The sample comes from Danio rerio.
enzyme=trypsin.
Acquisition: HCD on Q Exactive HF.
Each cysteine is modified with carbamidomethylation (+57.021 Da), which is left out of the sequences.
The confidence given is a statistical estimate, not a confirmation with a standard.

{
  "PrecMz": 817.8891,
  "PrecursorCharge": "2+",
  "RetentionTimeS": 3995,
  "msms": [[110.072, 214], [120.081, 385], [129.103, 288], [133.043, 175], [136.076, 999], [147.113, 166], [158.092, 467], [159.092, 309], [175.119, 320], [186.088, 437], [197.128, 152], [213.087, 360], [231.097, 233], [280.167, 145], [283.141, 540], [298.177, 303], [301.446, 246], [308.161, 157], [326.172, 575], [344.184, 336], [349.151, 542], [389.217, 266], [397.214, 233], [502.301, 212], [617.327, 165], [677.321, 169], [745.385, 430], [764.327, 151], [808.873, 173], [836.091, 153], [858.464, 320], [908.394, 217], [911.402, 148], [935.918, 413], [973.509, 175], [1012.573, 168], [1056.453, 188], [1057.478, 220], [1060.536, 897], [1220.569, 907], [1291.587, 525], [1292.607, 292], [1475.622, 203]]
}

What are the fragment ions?
immonium C(cam) (133.043), y1-NH3+ (158.092), y1+ (175.119), b2-H2O+ (213.087), b2+ (231.097), b3-H2O+ (326.172), b3+ (344.184), y3+ (389.217), b4-H2O+ (397.214), y4+ (502.301), y5+ (617.327), y6+ (745.385), precursor-H2O++ (808.873), y7+ (858.464), y8+ (973.509), y9+ (1060.536), y10+ (1220.569), y11+ (1291.587)

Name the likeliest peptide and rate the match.
ETLACSDIQDIVDR
Chance of being right: 99%

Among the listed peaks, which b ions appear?
b2 and b3.

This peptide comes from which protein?
Vacuolar protein sorting-associated protein 52 homolog (vps52, A0A0R4IY52), residues 217 to 230.

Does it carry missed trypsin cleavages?
No site was missed.